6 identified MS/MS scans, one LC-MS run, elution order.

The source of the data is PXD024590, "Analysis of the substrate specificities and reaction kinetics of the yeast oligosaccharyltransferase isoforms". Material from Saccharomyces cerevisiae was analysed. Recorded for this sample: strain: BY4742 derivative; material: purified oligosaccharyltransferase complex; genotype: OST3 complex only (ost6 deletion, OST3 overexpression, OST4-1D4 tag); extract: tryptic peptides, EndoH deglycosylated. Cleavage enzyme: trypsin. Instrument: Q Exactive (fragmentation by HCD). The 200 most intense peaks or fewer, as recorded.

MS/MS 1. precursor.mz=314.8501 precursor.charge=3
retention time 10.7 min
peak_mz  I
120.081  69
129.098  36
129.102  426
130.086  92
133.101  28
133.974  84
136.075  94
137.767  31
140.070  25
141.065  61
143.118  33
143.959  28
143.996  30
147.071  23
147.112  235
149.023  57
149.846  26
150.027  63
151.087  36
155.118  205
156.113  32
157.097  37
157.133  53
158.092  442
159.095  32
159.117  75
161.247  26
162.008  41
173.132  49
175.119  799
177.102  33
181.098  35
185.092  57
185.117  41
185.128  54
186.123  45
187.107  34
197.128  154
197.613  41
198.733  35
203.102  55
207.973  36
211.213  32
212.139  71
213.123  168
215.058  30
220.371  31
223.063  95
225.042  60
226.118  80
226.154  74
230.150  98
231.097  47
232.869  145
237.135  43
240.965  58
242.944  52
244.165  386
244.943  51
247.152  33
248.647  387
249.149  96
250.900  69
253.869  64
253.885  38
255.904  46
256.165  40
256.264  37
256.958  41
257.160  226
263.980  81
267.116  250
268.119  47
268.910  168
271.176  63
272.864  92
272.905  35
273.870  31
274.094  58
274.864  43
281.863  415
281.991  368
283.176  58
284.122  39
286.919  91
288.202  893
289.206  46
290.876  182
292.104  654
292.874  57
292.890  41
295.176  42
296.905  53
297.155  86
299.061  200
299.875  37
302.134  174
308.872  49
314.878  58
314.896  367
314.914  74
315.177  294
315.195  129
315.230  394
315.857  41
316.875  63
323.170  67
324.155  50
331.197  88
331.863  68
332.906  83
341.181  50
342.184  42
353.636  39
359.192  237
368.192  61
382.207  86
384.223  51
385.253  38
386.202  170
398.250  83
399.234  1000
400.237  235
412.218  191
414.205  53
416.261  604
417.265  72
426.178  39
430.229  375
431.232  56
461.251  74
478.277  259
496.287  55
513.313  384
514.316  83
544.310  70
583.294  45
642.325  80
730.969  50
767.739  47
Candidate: KTEAPQLR
Est. probability: 0.99
Share of listed intensity explained: 42%
Backbone bonds with an ion: 6 of 7
Protein's organism: Saccharomyces cerevisiae
Stretches of unproven order: K1-T2
Fragment ions:
158.092: y1-NH3
159.095: y1-NH3 13C
175.119: y1
203.102: TE-CO internal
212.139: b2-H2O
213.123: b2-NH3
226.118: PQ internal
230.150: b2
231.097: TE internal
248.647: y4-NH3++
249.149: y4-NH3++ 13C
257.160: y4++
271.176: y2-NH3
284.122: TEA-H2O internal
288.202: y2
289.206: y2 13C
297.155: APQ internal
302.134: TEA internal
331.197: a3
341.181: b3-H2O
359.192: b3
398.250: y3-H2O
399.234: y3-NH3
400.237: y3-NH3 13C
412.218: b4-H2O
416.261: y3
417.265: y3 13C
430.229: b4
431.232: b4 13C
496.287: y4-NH3
513.313: y4
514.316: y4 13C

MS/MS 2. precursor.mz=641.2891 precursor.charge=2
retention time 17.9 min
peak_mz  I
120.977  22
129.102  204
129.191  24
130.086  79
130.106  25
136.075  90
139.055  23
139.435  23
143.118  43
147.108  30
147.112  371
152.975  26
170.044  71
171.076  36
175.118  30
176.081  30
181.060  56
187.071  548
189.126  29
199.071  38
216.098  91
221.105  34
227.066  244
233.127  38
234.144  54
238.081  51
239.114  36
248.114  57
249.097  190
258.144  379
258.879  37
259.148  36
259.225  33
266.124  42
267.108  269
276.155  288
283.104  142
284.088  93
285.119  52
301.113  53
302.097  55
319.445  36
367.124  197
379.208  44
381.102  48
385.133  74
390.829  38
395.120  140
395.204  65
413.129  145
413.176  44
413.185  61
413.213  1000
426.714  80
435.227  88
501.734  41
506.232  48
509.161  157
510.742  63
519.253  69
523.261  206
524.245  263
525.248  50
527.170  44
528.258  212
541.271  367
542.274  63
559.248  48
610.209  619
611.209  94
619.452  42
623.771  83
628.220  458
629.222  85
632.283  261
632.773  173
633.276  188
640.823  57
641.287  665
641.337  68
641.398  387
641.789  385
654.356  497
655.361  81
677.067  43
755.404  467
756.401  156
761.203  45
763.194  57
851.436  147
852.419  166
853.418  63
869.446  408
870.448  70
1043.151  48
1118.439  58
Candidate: [-17.0265]-QDGENTLQHEK
Est. probability: 0.99
Share of listed intensity explained: 83%
Backbone bonds with an ion: 9 of 10
Protein's organism: Saccharomyces cerevisiae
Stretches of unproven order: Q1-D2
Fragment ions:
129.102: y1-H2O
130.086: y1-NH3
130.106: y1-H2O 13C
147.112: y1
187.071: GE internal
199.071: a2
216.098: NT internal
227.066: b2
239.114: HE-CO internal
249.097: HE-H2O internal
258.144: y2-H2O
259.148: y2-H2O 13C
266.124: QH internal
267.108: HE internal
276.155: y2
283.104: GEN-H2O internal
284.088: b3
301.113: GEN internal
302.097: DGE internal
379.208: LQH internal
385.133: a4
395.120: b4-H2O
395.204: y3-H2O
413.129: b4
413.213: y3
426.714: y7-NH3++
435.227: y7++
509.161: b5-H2O
519.253: y9-H2O++
523.261: y4-H2O
524.245: y4-NH3
525.248: y4-NH3 13C
527.170: b5
528.258: y9++
541.271: y4
542.274: y4 13C
610.209: b6-H2O
611.209: b6-H2O 13C
628.220: b6
629.222: b6 13C
632.283: p-H2O++
632.773: p-NH3++
633.276: p-NH3++ 13C
641.287: p++
641.789: p++ 13C
654.356: y5
655.361: y5 13C
755.404: y6
756.401: y6 13C
851.436: y7-H2O
852.419: y7-NH3
853.418: y7-NH3 13C
869.446: y7
870.448: y7 13C
1118.439: b10-NH3

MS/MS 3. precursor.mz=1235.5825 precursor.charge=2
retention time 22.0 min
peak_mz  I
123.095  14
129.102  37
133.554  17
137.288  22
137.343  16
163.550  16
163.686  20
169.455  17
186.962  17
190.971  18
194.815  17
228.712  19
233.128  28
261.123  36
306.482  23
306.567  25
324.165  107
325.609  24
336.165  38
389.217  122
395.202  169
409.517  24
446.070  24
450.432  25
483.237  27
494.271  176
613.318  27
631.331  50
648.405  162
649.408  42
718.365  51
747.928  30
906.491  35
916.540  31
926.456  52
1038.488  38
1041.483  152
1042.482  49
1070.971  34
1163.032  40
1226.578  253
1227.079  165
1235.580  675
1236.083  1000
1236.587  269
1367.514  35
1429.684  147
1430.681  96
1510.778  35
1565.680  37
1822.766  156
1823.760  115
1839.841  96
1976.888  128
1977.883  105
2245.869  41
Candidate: SVHAVHSHADGTSYDEEPYKIK
Est. probability: 0.90
Share of listed intensity explained: 87%
Backbone bonds with an ion: 9 of 21
Protein's organism: Saccharomyces cerevisiae
Stretches of unproven order: S1-H3, H8-A9, G11-D15, P18-K22
Fragment ions:
129.102: y1-H2O
233.128: PY-CO internal
261.123: PY internal
324.165: b3
389.217: PYK internal
395.202: b4
494.271: b5
613.318: b6-H2O
631.331: b6
648.405: y5
649.408: y5 13C
718.365: b7
906.491: y7
926.456: b9
1038.488: y18++
1041.483: b10
1042.482: b10 13C
1226.578: p-H2O++
1227.079: p-H2O++ 13C
1235.580: p++
1236.083: p++ 13C
1236.587: p++ 13C2
1429.684: y12
1430.681: y12 13C
1822.766: b17
1823.760: b17 13C
1839.841: y16
1976.888: y17
1977.883: y17 13C

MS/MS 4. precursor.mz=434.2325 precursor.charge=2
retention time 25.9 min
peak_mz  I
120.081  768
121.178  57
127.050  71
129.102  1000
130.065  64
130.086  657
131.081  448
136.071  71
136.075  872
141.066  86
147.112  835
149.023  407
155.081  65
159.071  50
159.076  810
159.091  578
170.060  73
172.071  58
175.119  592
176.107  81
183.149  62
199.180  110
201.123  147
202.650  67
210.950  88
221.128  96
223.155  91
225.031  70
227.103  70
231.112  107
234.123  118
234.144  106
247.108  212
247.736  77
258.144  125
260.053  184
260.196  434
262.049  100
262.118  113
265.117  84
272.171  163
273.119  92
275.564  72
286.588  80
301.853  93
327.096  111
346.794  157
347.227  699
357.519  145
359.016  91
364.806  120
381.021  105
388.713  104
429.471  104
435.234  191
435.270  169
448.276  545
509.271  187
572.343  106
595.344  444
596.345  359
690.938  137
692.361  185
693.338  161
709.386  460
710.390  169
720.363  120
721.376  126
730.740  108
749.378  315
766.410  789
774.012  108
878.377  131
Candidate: TGNFTSLK
Est. probability: 0.99
Share of listed intensity explained: 56%
Backbone bonds with an ion: 7 of 7
Protein's organism: Saccharomyces cerevisiae
Stretches of unproven order: none
Fragment ions:
120.081: imm F
129.102: y1-H2O
130.086: y1-NH3
131.081: a2
141.066: b2-H2O
147.112: y1
159.076: b2
172.071: GN internal
201.123: SL internal
234.123: NF-CO internal
260.196: y2
262.118: NF internal
273.119: b3
347.227: y3
448.276: y4
595.344: y5
596.345: y5 13C
692.361: y6-NH3
709.386: y6
710.390: y6 13C
749.378: y7-NH3
766.410: y7

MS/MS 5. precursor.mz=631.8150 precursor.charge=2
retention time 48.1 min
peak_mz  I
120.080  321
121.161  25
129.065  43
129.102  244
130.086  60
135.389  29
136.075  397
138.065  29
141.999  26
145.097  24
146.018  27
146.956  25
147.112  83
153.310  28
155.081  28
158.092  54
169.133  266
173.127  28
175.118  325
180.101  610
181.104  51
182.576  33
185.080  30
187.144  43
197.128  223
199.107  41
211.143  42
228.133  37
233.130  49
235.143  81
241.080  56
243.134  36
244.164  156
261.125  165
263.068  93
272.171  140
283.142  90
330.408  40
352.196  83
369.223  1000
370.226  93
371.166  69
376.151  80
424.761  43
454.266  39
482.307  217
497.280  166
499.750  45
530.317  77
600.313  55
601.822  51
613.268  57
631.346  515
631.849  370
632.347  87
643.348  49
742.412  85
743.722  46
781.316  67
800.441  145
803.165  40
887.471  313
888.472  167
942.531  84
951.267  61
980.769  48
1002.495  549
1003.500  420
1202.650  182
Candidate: IM[+15.9949]DSGNFLPPR
Est. probability: 0.99
Share of listed intensity explained: 48%
Backbone bonds with an ion: 7 of 10
Protein's organism: Saccharomyces cerevisiae
Stretches of unproven order: I1-M2, G5-F7
Fragment ions:
120.080: imm F
158.092: y1-NH3
175.118: y1
197.128: b2-CH4SO
211.143: LP internal
233.130: a2
261.125: b2
263.068: M[+15.9949]D internal
272.171: y2
352.196: y3-NH3
369.223: y3
370.226: y3 13C
376.151: b3
482.307: y4
781.316: b7
800.441: y7
887.471: y8
888.472: y8 13C
1002.495: y9
1003.500: y9 13C

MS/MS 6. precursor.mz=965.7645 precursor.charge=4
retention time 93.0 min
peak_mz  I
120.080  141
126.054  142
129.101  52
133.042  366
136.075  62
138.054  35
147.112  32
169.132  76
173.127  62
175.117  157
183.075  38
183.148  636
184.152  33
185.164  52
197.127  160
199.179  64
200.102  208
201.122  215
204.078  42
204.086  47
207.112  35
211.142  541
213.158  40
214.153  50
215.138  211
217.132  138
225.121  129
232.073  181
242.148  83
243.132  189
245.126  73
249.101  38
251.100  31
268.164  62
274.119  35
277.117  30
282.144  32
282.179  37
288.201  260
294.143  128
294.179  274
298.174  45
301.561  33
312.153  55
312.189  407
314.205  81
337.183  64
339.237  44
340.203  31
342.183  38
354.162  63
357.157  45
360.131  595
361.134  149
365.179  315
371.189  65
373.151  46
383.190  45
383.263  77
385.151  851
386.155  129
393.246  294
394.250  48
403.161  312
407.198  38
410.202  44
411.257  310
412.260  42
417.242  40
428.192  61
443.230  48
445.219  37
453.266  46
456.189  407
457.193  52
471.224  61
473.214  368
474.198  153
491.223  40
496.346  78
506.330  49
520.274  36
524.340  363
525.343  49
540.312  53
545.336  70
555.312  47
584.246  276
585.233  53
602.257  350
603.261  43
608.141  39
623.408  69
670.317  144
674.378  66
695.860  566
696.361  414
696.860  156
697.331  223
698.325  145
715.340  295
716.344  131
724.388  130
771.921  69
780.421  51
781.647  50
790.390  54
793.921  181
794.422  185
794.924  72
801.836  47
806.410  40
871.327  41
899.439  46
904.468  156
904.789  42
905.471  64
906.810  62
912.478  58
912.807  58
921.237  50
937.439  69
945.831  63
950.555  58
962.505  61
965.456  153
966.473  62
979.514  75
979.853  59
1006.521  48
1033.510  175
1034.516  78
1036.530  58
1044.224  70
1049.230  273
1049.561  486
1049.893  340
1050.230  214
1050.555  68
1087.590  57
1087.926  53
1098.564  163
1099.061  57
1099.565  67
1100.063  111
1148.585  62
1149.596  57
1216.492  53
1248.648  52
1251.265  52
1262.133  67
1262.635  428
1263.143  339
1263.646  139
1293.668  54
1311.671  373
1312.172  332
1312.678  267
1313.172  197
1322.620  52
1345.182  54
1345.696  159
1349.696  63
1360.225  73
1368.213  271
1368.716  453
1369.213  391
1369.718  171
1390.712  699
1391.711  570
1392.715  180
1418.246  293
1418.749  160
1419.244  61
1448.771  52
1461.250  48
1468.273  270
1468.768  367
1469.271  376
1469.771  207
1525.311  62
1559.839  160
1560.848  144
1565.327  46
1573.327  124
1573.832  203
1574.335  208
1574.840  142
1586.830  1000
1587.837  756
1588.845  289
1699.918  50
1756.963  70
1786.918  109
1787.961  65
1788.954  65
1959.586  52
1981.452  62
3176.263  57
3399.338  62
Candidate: ELC[+57.0215]AQLPITVLVNNVGQSHSIPVPFLETEEKELR
Est. probability: 0.99
Share of listed intensity explained: 75%
Backbone bonds with an ion: 22 of 33
Protein's organism: Saccharomyces cerevisiae
Stretches of unproven order: E1-L2, P7-I8, T9-V10, N13-V15, G16-S18, H19-S20, P22-V23, F25-L26, T28-E29
Fragment ions:
120.080: imm F
133.042: imm C(cam)
169.132: PV-CO internal
173.127: TV-CO internal
175.117: y1
183.148: LP-CO internal
184.152: LP-CO internal 13C
185.164: VL-CO internal
197.127: PV internal
200.102: AQ internal
201.122: TV internal
204.078: C[+57.0215]A-CO internal
211.142: LP internal
213.158: VL internal
214.153: QL-CO internal
215.138: a2
217.132: PF-CO internal
225.121: b2-H2O
232.073: C[+57.0215]A internal
242.148: QL internal
243.132: b2
245.126: PF internal
274.119: LC[+57.0215] internal
288.201: y2
294.179: PVP internal
298.174: SIP internal
312.189: PIT internal
314.205: ITV internal
360.131: C[+57.0215]AQ internal
361.134: C[+57.0215]AQ internal 13C
385.151: b3-H2O
386.155: b3-H2O 13C
403.161: b3
411.257: PITV internal
412.260: PITV internal 13C
417.242: y3
456.189: b4-H2O
457.193: b4-H2O 13C
473.214: LC[+57.0215]AQ internal
474.198: b4
524.340: PITVL internal
525.343: PITVL internal 13C
545.336: y4
584.246: b5-H2O
585.233: b5-NH3
602.257: b5
603.261: b5 13C
623.408: PITVLV internal
674.378: y5
695.860: y11++
696.361: y11++ 13C
696.860: y11++ 13C2
697.331: b6-H2O
715.340: b6
716.344: b6 13C
793.921: y13++
794.422: y13++ 13C
794.924: y13++ 13C2
904.468: y7
905.471: y7 13C
912.478: y24+++
912.807: y24+++ 13C
962.505: y16++
1033.510: y8
1034.516: y8 13C
1049.230: y28+++
1049.561: y28+++ 13C
1049.893: y28+++ 13C2
1050.230: y28+++ 13C3
1098.564: y19++
1099.061: y19++ 13C
1099.565: y19++ 13C2
1100.063: y19++ 13C3
1148.585: b31+++
1262.133: y22++
1293.668: y10
1311.671: y23++
1312.172: y23++ 13C
1312.678: y23++ 13C2
1313.172: y23++ 13C3
1368.213: y24++
1368.716: y24++ 13C
1369.213: y24++ 13C2
1369.718: y24++ 13C3
1390.712: y11
1391.711: y11 13C
1392.715: y11 13C2
1468.273: y26++
1468.768: y26++ 13C
1469.271: y26++ 13C2
1469.771: y26++ 13C3
1573.327: y28++
1573.832: y28++ 13C
1574.335: y28++ 13C2
1574.840: y28++ 13C3
1586.830: y13
1587.837: y13 13C
1588.845: y13 13C2
1699.918: y14
1786.918: b32++